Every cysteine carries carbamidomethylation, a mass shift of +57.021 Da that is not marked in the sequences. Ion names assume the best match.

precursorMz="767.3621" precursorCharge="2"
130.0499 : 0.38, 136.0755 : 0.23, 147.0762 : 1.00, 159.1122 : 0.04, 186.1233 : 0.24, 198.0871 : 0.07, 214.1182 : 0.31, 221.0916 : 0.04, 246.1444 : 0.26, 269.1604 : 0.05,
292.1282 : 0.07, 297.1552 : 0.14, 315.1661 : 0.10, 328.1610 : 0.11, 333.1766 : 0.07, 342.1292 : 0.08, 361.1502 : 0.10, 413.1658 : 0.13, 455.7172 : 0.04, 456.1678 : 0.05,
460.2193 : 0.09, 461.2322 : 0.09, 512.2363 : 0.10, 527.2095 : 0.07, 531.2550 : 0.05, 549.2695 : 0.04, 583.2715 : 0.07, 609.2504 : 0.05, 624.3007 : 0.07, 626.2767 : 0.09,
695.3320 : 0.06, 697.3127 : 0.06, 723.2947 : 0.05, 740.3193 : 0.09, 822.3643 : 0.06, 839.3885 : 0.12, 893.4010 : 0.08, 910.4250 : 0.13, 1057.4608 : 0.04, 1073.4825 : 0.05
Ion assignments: y1 +Q = 147.0762, y2 +V = 246.1444, y3 +S = 333.1766, y5 +GA = 461.2322, y6 +Y = 624.3007, y7 +A = 695.3320, b2 +NV = 214.1182, b3 +N = 328.1610, b7 = 740.3193, b8 +V = 839.3885, b9 +A = 910.4250, b10 +Y = 1073.4825, y1-NH3 = 130.0499, y3-H2O = 315.1661, b7-NH3 = 723.2947, b8-NH3 = 822.3643, b9-NH3 = 893.4010, a2 = 186.1233, internal YG = 221.0916, internal AYG = 292.1282, internal PDE = 342.1292, internal PDEA = 413.1658, internal PDEAV = 512.2363, internal PDEAVA = 583.2715, immonium Y = 136.0755
Interpretation: NVNPDEAVAYGASVQ
ID confidence: 99%
Formula: C65H100N18O25; Monoisotopic mass: 1532.7107 Da; Precursor mass error: -0.7 ppm; Intensity explained: 80%; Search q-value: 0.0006; Protein match: Cytosolic heat shock protein 70 (GL50803_0088765, A8BCR6); Residues: 366-380; Neutral mass: 1532.710 Da; Termini: one end was not made by the enzyme; Order not fixed by the main ion series: N1-V2, P4-A7, G11-A12

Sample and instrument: The sample originates from Giardia lamblia ATCC 50803. Trophozoites grown to 80% confluence in TYI-S-33, PBS-washed pellets lysed in octyl glucopyranoside/6 M urea, reduced, alkylated, on-filter trypsin digest; label-free 150 min C18 reversed-phase gradient on Q Exactive Plus Orbitrap. Sample details: material: trophozoite cells; medium: TYI-S-33; strain: WB-C6; genotype: parental, metronidazole sensitive. The protease used was trypsin. Fragment spectra were generated by HCD and measured on Q Exactive Plus.